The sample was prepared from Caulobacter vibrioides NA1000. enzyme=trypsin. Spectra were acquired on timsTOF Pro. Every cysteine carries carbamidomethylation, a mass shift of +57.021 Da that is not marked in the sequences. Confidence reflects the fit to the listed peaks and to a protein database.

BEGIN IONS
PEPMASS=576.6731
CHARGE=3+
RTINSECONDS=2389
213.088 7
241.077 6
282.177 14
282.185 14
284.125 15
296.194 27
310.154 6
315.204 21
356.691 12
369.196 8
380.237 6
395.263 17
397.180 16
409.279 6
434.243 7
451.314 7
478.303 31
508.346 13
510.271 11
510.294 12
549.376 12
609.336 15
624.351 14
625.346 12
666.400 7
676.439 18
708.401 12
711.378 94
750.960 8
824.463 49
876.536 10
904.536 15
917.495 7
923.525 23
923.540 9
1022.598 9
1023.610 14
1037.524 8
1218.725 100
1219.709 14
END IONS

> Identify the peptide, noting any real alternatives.
IDPAIPVVVLSTAHPAK 0.99

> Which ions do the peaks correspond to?
y(12)+ 1218.725; y(7)+ 711.378; y(8)+ 824.463; int. PAIPV 478.303; int. PVV 296.194; y(9)+ 923.525; y(3)+ 315.204; int. PVVV 395.263; int. STAH 397.180; int. DPA 284.125; b(9)+ 904.536; y(6)+ 624.351; int. PVVVL 508.346; b(5)+ 510.294; y(10)+ 1022.598; int. DP 213.088; y(13)++ 666.400; int. IPVV 409.279